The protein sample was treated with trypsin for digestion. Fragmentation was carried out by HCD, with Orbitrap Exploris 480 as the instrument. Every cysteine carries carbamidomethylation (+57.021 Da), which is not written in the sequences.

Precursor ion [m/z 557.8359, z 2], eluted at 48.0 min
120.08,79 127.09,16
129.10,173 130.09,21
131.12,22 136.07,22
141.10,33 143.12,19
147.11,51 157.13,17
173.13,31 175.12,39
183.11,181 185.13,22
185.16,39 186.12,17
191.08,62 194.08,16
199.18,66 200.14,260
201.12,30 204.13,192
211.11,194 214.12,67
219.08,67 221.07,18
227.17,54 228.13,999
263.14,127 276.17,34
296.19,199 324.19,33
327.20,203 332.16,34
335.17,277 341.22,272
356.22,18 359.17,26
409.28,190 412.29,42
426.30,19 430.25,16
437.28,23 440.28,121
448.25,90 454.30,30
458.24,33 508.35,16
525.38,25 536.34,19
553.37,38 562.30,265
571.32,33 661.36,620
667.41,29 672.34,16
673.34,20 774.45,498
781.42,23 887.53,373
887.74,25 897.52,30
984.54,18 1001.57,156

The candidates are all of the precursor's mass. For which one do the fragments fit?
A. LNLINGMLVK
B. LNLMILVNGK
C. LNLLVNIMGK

C fits best.

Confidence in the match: almost certain
Peak annotations:
  129.10 y1-H2O
  130.09 y1-NH3
  147.11 y1
  186.12 y2-H2O
  199.18 LL-CO internal
  200.14 a2
  204.13 y2
  211.11 b2-NH3
  214.12 VN internal
  227.17 LL internal
  228.13 b2
  324.19 b3-NH3
  327.20 LVN internal
  335.17 y3
  341.22 b3
  359.17 NIM internal
  426.30 a4
  430.25 y4-H2O
  437.28 b4-NH3
  440.28 NLLV internal
  448.25 y4
  454.30 b4
  458.24 VNIM internal
  536.34 b5-NH3
  553.37 b5
  562.30 y5
  661.36 y6
  667.41 b6
  774.45 y7
  887.53 y8
  984.54 y9-NH3
  1001.57 y9